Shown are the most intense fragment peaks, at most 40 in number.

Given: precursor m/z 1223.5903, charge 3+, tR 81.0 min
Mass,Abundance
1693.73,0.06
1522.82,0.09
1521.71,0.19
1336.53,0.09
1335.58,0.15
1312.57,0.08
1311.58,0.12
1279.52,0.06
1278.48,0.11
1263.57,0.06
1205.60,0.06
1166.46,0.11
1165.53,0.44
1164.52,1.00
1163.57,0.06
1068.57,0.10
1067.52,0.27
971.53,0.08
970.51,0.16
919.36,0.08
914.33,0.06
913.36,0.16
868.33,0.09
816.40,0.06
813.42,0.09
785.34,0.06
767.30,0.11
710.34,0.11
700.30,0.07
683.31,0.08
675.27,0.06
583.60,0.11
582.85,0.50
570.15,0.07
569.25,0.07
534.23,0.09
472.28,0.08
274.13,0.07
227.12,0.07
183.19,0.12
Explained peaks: {"y4": 472.28, "y7 +PSC(+57.02)": 816.40, "y8 +P": 913.36, "y9 +G": 970.51, "y10 +P": 1067.52, "y10 2+": 534.23, "y11 +P": 1164.52, "y11 2+": 582.85, "y12 +F": 1311.58, "y14 +PI": 1521.71, "y16 +GD": 1693.73, "b3 +AMA": 274.13, "b8": 700.30, "b9 +I": 813.42, "b8-NH3": 683.31, "b14-NH3": 1263.57, "a9": 785.34, "y8 M+1": 914.33, "y9 M+1": 971.53, "y10 M+1": 1068.57, "y11 M+1": 1165.53, "y12 M+1": 1312.57, "y14 M+1": 1522.82}
Sequence: AMAINAAGIGPPSEPSDPEVAGDPIFPPGPPSC(+57.02)PEVK
Conf.: 90%
Chemical formula: C162H250N40O53S2
Theoretical neutral mass: 3667.7538 Da
Mass error: -1.3 ppm
Explained intensity: 72%
Bonds covered: 12 of 36
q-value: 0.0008
From protein: Titin (TTN, Q8WZ42)
Location: 16605-16641
Organism: Homo sapiens
Observed mass: 3667.749 Da
Order taken from the database: A1-A3, I4-G8, G10-A21, G22-D23, P24-I25, P31-C33, P34-K37

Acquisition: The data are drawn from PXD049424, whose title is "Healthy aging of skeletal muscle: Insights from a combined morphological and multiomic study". The analysed material came from Homo sapiens. Sample details: material: skeletal muscle biopsy; clinical group: healthy (no neuromuscular disorder); extract: whole tissue protein lysate, tryptic digest. The peptides come from proteins digested with trypsin. Peptides were fragmented with HCD and the spectra were recorded on Orbitrap Fusion Lumos. Low-resolution MS/MS; allow 0.5 m/z on fragment masses.